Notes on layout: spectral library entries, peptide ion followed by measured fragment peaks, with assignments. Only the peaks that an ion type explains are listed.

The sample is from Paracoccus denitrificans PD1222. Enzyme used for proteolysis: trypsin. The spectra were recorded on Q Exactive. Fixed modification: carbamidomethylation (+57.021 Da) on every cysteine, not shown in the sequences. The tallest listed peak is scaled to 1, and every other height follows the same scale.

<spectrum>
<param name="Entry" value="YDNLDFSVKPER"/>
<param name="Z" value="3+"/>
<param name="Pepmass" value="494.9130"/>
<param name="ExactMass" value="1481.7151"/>
<m_z>120.0812 136.0759 175.1192 200.1396 207.1130 228.1346 230.0775 235.1078 251.1029 279.0976 343.1612 358.2090 401.2144 431.7433 489.2570 529.3101 545.7988 602.8194 628.3782 651.8218 660.3340 715.4102 862.4774 977.5064</m_z>
<int>0.09 1.00 0.12 0.10 0.05 0.06 0.15 0.04 0.11 0.07 0.05 0.04 0.23 0.10 0.07 0.11 0.05 0.06 0.07 0.03 0.06 0.13 0.11 0.14</int>
<ann>"F immonium" "Y immonium" "y1" "internal NL-CO" "internal FS-CO" "internal NL" "internal DN" "internal FS" "a2" "b2" "internal DNL" "y6++" "y3" "y7++" "y8++" "y4" "y9++" "y10++" "y5" "y11-NH3++" "y11++" "y6" "y7" "y8"</ann>
</spectrum>
ID confidence: 0.99

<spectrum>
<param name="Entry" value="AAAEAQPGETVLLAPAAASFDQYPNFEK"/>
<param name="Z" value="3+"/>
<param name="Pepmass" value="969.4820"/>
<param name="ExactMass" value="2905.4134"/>
<m_z>201.0871 214.1189 240.1350 272.1242 284.1237 311.1698 343.1631 359.1719 385.1741 414.1987 423.2265 484.2430 542.2596 597.3290 634.3201 792.8685 797.3829 908.4066 925.4385 1025.4951 1040.4672 1138.5717 1187.5347 1274.5757 1322.7119 1345.6188 1416.6384 1487.6903 1584.7319</m_z>
<int>0.09 0.09 0.47 0.16 0.16 0.29 0.25 0.07 0.07 0.14 0.14 0.09 0.26 0.17 1.00 0.07 0.24 0.08 0.08 0.26 0.17 0.26 0.15 0.35 0.09 0.27 0.19 0.07 0.67</int>
<ann>"internal AE" "b3" "internal APA" "internal AAE" "internal PGE" "internal APAA" "b4" "internal PNF" "internal PGET" "b5" "y3" "internal PGETV" "b6" "internal PGETVL" "y5" "y14++" "y6" "b10-H2O" "y7" "b11" "y8" "b12" "y9" "y10" "b14" "y11" "y12" "y13" "y14"</ann>
</spectrum>
ID confidence: 0.99

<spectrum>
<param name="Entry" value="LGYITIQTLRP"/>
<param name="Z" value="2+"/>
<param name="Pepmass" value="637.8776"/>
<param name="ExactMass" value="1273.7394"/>
<m_z>116.0711 136.0760 143.1181 171.1131 187.1445 197.1288 215.1395 249.1602 272.1727 277.1549 334.1765 385.2588 486.3050 530.2988 614.3637 727.4473 828.4942 941.5791 1161.6647</m_z>
<int>0.04 1.00 0.06 0.07 0.04 0.08 0.05 0.14 0.06 0.04 0.33 0.04 0.10 0.05 0.19 0.19 0.57 0.19 0.07</int>
<ann>"y1" "Y immonium" "a2" "b2" "internal IT-CO" "internal IT-H2O" "internal IT" "internal YI-CO" "y2" "internal YI" "b3" "y3" "y4" "b5-H2O" "y5" "y6" "y7" "y8" "y10"</ann>
</spectrum>
ID confidence: 0.99

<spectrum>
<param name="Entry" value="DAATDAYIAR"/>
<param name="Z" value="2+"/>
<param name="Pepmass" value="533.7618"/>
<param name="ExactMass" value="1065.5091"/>
<m_z>74.0608 86.0972 112.0873 136.0757 145.0974 159.0766 173.0923 175.1192 187.0716 217.0820 229.1298 246.1561 258.1089 341.1447 359.2401 431.7237 522.3032 593.3416 708.3677 809.4160 862.4433 880.4540</m_z>
<int>0.07 0.30 0.05 0.06 0.11 0.75 0.11 0.30 1.00 0.06 0.07 0.09 0.20 0.05 0.13 0.06 0.17 0.39 0.41 0.35 0.06 0.20</int>
<ann>"T immonium" "L/I immonium" "R-NH3 immonium" "Y immonium" "internal AT-CO" "a2" "internal AT" "y1" "b2" "internal TD" "y2-NH3" "y2" "b3" "b4-H2O" "y3" "y8-H2O++" "y4" "y5" "y6" "y7" "y8-H2O" "y8"</ann>
</spectrum>
ID confidence: 0.99

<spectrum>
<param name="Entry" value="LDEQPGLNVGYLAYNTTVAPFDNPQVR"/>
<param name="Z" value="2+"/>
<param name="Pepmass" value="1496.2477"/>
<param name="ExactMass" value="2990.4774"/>
<m_z>274.1874 373.1363 382.2098 481.2777 486.2195 499.2979 613.3424 728.3638 753.3797 867.4260 966.4899 972.4913 1043.5267 1142.5918 1186.5720 1243.6458 1253.6558 1344.6892 1458.7280 1621.8055 1692.8401 1805.9335 1968.9835 2026.0160 2125.0625 2239.1060 2506.2969</m_z>
<int>0.04 0.04 0.18 0.27 0.09 0.31 0.54 0.07 0.09 0.07 0.15 1.00 0.84 0.18 0.08 0.14 0.11 0.16 0.22 0.27 0.36 0.25 0.11 0.40 0.10 0.13 0.07</int>
<ann>"y2" "internal DEQ" "internal PGLN" "internal PGLNV" "b4" "y4" "y5" "y6" "b7" "b8" "b9" "y8" "y9" "y10" "b11" "y11" "y23++" "y12" "y13" "y14" "y15" "y16" "y17" "y18" "y19" "y20" "y23"</ann>
</spectrum>
ID confidence: 0.99